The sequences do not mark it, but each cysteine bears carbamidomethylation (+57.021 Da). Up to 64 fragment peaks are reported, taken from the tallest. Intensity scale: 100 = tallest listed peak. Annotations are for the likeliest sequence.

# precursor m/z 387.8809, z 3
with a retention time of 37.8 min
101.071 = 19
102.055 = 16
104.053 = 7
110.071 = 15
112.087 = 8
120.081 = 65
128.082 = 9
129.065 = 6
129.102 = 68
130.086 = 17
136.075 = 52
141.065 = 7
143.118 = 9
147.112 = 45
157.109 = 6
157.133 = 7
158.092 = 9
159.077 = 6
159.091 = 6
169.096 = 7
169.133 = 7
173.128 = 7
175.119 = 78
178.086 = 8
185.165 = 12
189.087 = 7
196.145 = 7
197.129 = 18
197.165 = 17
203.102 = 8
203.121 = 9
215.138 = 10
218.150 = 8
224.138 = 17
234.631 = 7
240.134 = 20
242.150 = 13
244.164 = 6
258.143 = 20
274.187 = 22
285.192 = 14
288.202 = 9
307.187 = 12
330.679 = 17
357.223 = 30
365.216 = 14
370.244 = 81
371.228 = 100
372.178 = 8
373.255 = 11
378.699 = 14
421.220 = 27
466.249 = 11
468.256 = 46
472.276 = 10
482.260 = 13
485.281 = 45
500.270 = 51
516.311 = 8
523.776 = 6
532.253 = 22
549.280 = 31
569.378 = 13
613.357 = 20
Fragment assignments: y1 175.119, y2 274.187, y3 421.220, y4 549.280, b2 258.143, b4 500.270, b5 613.357, y1-H2O 157.109, y1-NH3 158.092, y3-CH4SO 357.223, y4-CH4SO 485.281, y4-NH3 532.253, b2-H2O 240.134, b4-H2O 482.260, a4 472.276, int. EEL 372.178, Imm-Q 101.071, Imm-E 102.055, Imm-M 104.053, Imm-R-NH3 112.087
Top hit: KEELLQM[Oxidation]VR
Match confidence: 0.99
Not ruled out: -
Calculated monoisotopic mass: 1160.6223 Da | Precursor error: -1.3 ppm | Bond coverage: 6 of 8 | Observed mass: 1160.621 Da

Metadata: Taxon: Marchantia polymorpha. Sample details: run type: fraction series; material: thallus with rhizoids; pooled conditions: Tak-1, Tak-2, Mpfer-1, Mpmri-1; extract: strong cation exchange fractionation; fraction: SCX fraction 8. Proteolysis was carried out with trypsin. Instrument used: Q Exactive Plus. Fragmentation used: HCD.